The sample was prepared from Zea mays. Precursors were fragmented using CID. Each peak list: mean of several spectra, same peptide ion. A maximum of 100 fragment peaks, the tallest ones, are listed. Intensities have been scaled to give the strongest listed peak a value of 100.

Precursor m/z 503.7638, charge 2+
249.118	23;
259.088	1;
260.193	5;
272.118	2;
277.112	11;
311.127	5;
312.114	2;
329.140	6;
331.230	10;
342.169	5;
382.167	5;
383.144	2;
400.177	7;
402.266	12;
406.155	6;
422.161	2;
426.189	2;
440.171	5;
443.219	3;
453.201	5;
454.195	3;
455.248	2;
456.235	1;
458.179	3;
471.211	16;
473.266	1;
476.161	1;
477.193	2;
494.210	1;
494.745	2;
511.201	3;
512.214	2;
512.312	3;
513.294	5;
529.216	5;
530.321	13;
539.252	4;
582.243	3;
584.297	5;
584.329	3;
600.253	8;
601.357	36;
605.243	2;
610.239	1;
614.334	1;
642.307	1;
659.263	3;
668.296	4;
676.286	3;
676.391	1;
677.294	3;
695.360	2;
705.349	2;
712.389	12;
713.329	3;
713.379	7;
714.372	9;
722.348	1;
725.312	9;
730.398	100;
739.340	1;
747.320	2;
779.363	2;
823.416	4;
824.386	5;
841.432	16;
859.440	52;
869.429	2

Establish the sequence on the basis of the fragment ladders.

Since the precursor at m/z 503.7638 has charge 2+, its neutral mass is 1005.513 Da.

Take water plus a proton (19.018) as the start and read the y series from the C-terminus:
y2 260.193: +241.175 = a gap that may be K + L/I (this step gives no order)
y3 331.230: +71.037 = A
y4 402.266: +71.036 = A
y5 530.321: +128.055 = Q
y6 601.357: +71.036 = A
y7 730.398: +129.041 = E
y8 859.440: +129.042 = E
Interval from the last y ion to the full peptide (MH+): 147.08 = F

b ladder (N-terminus first), start = proton (1.007):
b2 277.112: +276.105 = a gap that may be E + F (this step gives no order)
b3 406.155: +129.043 = E
b4 477.193: +71.038 = A
b5 605.243: +128.050 = Q
b6 676.286: +71.043 = A
b7 747.320: +71.034 = A
The gap from the last b ion to the whole peptide (MH+, less water) is 241.19, which corresponds to a gap that may be K + L/I (this step gives no order)

These steps get as far as FEEAQAA<241.175>, leaving the gaps open.

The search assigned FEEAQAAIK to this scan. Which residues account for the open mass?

Gap 241.175 -> IK (241.179)
Its calculated mass is 1005.513 Da, and the precursor gives 1005.513.

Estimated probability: 0.99
Fragment ions:
ion	m/z
y2	260.193
y3	331.230
y4	402.266
y5	530.321
y6	601.357
y7	730.398
y8	859.440
b2	277.112
b3	406.155
b4	477.193
b5	605.243
b6	676.286
b7	747.320
y5-NH3	513.294
y6-NH3	584.329
y7-H2O	712.389
y7-NH3	713.379
y8-H2O	841.432
b6-NH3	659.263
a2	249.118
p-H2O²⁺	494.745
int. EE	259.088
int. EAQ-H2O	311.127
int. EAQ	329.140
int. AQAA	342.169
int. EAQA	400.177
int. EEAQ	458.179